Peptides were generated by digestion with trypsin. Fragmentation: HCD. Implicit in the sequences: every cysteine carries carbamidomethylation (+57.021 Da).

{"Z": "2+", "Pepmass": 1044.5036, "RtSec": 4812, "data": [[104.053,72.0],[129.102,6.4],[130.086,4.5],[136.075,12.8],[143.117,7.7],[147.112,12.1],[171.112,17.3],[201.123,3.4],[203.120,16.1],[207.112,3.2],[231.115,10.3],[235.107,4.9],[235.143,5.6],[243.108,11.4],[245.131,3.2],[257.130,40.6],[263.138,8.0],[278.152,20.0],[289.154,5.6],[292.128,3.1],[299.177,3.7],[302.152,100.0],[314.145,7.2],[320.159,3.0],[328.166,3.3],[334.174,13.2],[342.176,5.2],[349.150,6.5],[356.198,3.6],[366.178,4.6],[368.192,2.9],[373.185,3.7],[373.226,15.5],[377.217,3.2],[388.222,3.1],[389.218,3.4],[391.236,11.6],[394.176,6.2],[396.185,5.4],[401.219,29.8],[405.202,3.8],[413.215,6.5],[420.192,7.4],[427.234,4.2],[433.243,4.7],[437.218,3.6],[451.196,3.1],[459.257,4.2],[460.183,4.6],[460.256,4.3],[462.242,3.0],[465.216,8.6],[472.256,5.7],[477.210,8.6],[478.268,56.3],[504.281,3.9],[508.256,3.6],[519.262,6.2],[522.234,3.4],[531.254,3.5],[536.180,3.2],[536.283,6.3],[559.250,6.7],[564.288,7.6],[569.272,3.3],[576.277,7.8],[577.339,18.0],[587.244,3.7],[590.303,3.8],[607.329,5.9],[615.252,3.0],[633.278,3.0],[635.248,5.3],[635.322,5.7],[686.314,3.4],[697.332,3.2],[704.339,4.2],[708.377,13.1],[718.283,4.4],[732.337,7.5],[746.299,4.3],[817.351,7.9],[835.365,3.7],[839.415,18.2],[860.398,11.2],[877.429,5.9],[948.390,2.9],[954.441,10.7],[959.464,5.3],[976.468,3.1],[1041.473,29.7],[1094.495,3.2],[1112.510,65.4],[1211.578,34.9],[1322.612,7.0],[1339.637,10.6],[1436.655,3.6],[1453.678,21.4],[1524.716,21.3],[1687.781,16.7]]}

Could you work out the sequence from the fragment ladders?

The uncharged mass of the precursor at m/z 1044.5036 (2+) is 2086.993 Da.

y fragments, read from the C-terminus, starting with one water and one proton (19.018):
y1 147.112: +128.094 = K
y2 278.152: +131.040 = M
y3 391.236: +113.084 = L/I
y4 478.268: +87.032 = S
y5 577.339: +99.071 = V
y6 708.377: +131.038 = M
y7 839.415: +131.038 = M
y8 954.441: +115.026 = D
y9 1041.473: +87.032 = S
y10 1112.510: +71.037 = A
y11 1211.578: +99.068 = V
y12 1339.637: +128.059 = Q
y13 1453.678: +114.041 = N
y14 1524.716: +71.038 = A
y15 1687.781: +163.065 = Y
MH+ - last y ion: 400.22 = an unresolved gap

b series, N-terminal residue first, counted from a proton (1.007):
b2 171.112: +170.105 = tentatively A + V, or G + L/I, order unknown
b3 302.152: +131.040 = M
b4 401.219: +99.067 = V
b5 564.288: +163.069 = Y
b6 635.322: +71.034 = A

These singly charged ions give only part of the sequence: {170.105}MVYANQVASDMMVSLMK. Leu and Ile weigh the same, so both are written L.

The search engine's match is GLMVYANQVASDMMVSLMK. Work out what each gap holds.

- GL: calculated 170.106, observed 170.105
Whole peptide: calculated 2086.992 Da, measured 2086.993.

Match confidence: 0.99
Assignments:
| m/z | ion |
|---|---|
| 104.053 | immonium M |
| 129.102 | y1-H2O |
| 130.086 | y1-NH3 |
| 136.075 | immonium Y |
| 143.117 | a2 |
| 147.112 | y1 |
| 171.112 | b2 |
| 201.123 | int. SL |
| 203.120 | int. MV-CO |
| 207.112 | int. YA-CO |
| 231.115 | int. MV |
| 235.107 | int. YA |
| 235.143 | int. VY-CO |
| 243.108 | int. NQ |
| 245.131 | int. LM |
| 263.138 | int. VY |
| 278.152 | y2 |
| 302.152 | b3 |
| 314.145 | int. ANQ |
| 334.174 | int. VYA |
| 342.176 | int. NQV |
| 349.150 | int. YAN |
| 373.226 | y3-H2O |
| 391.236 | y3 |
| 394.176 | int. MVY |
| 401.219 | b4 |
| 413.215 | int. ANQV |
| 460.256 | y4-H2O |
| 465.216 | int. MVYA |
| 477.210 | int. YANQ |
| 478.268 | y4 |
| 564.288 | b5 |
| 577.339 | y5 |
| 607.329 | a6 |
| 635.322 | b6 |
| 708.377 | y6 |
| 732.337 | b7-NH3 |
| 839.415 | y7 |
| 860.398 | b8-NH3 |
| 954.441 | y8 |
| 1041.473 | y9 |
| 1094.495 | y10-H2O |
| 1112.510 | y10 |
| 1211.578 | y11 |
| 1322.612 | y12-NH3 |
| 1339.637 | y12 |
| 1436.655 | y13-NH3 |
| 1453.678 | y13 |
| 1524.716 | y14 |
| 1687.781 | y15 |